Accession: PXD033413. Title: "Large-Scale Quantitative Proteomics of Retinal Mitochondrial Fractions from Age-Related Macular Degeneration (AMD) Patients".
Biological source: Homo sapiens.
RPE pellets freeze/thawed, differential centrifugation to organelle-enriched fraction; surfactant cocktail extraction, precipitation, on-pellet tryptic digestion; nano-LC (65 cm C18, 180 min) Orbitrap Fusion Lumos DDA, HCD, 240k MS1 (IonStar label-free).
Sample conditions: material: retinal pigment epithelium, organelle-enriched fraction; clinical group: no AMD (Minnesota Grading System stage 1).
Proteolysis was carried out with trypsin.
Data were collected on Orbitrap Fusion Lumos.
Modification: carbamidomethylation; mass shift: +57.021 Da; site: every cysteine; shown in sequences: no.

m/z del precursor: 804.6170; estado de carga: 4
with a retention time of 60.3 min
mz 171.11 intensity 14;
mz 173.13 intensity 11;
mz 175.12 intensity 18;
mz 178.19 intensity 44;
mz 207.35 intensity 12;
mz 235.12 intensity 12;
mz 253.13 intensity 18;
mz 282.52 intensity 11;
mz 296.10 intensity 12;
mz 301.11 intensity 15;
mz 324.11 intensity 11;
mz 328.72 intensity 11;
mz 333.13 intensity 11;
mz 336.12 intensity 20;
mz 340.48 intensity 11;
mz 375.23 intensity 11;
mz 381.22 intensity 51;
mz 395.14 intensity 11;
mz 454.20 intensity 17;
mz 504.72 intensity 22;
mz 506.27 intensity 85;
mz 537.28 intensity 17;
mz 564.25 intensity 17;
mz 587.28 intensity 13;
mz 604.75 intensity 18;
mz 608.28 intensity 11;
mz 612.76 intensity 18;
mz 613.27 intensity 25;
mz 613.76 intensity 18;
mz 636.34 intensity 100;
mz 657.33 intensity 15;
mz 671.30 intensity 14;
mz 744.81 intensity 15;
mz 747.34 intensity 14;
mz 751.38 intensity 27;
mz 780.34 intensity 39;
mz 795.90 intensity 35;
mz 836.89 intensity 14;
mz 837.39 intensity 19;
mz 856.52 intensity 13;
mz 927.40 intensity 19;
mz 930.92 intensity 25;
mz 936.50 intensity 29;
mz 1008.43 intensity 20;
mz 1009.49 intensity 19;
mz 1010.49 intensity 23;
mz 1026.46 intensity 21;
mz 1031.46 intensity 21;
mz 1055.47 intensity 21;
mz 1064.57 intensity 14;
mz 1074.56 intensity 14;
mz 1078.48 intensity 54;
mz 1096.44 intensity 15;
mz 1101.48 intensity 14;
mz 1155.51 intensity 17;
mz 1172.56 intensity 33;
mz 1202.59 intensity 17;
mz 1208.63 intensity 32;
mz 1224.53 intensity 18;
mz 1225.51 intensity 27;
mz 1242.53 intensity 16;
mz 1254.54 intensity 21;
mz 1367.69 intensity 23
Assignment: TPSELHNDNFSLSTIAEGSHPN[Deamidated]DDPSAPHK
Chance of being right: 0.85
Next best: other (confidence 0.15)
Modified residues: deamidation on N22
Precursor error: -1.6 ppm
Intensity explained: 39%
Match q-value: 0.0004
Order not fixed by the main ion series: T1-N9, S13-T14, E17-S19, P21-D23, P25-A27, P28-K30
Peak assignments: 381.22 y3 | 636.34 y6 | 751.38 y7 | 1078.48 y10 | 608.28 y11^2 | 744.81 y14^2 | 780.34 y15^2 | 836.89 y16^2 | 930.92 y18^2 | 1008.43 b9 | 504.72 b9^2 | 1155.51 b10 | 1242.53 b11 | 671.30 y13-18^2 | 1224.53 b11-18 | 1225.51 b11-17 | 612.76 b11-18^2 | 613.27 b11-17^2 | 171.11 a2 | 837.39 y16^2+i